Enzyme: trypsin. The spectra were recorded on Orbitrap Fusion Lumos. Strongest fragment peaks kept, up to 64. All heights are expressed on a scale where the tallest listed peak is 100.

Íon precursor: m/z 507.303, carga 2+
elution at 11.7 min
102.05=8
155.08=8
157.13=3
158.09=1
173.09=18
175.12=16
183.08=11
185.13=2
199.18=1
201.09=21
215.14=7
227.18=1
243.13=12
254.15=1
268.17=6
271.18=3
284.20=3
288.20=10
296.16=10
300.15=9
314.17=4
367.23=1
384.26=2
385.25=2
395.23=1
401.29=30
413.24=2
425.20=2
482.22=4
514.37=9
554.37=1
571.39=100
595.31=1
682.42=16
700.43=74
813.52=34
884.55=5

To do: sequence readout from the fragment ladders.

Precursor m/z = 507.303, charge = 2+, neutral mass = 1012.591 Da.

With water plus a proton (19.018) as the starting point, the y ladder from the C-terminus reads:
y1 175.12: +156.10 = R
y2 288.20: +113.08 = L/I
y3 401.29: +113.09 = L/I
y4 514.37: +113.08 = L/I
y5 571.39: +57.02 = G
y6 700.43: +129.04 = E
y7 813.52: +113.09 = L/I
y8 884.55: +71.03 = A
Difference between MH+ and the last y ion: 129.05 = E

The b ladder begins at 1.007 (a proton) and is read from the N-terminus:
b2 201.09: +200.08 = possibly A + E (order not shown)
b3 314.17: +113.08 = L/I

Peptide match EALEGILIR; calc. mass 1012.592 Da. Note that the steps do not separate L from I.

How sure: 99%
Explained peaks: 175.12 y1, 288.20 y2, 401.29 y3, 514.37 y4, 571.39 y5, 700.43 y6, 813.52 y7, 884.55 y8, 201.09 b2, 314.17 b3, 158.09 y1-NH3, 271.18 y2-NH3, 384.26 y3-NH3, 554.37 y5-NH3, 682.42 y6-H2O, 183.08 b2-H2O, 296.16 b3-H2O, 425.20 b4-H2O, 482.22 b5-H2O, 595.31 b6-H2O, 102.05 a1, 173.09 a2, 157.13 int(AL-CO), 185.13 int(AL), 199.18 int(IL-CO), 215.14 int(LE-CO), 227.18 int(IL), 243.13 int(LE), 284.20 int(GIL), 300.15 int(LEG), 413.24 int(LEGI)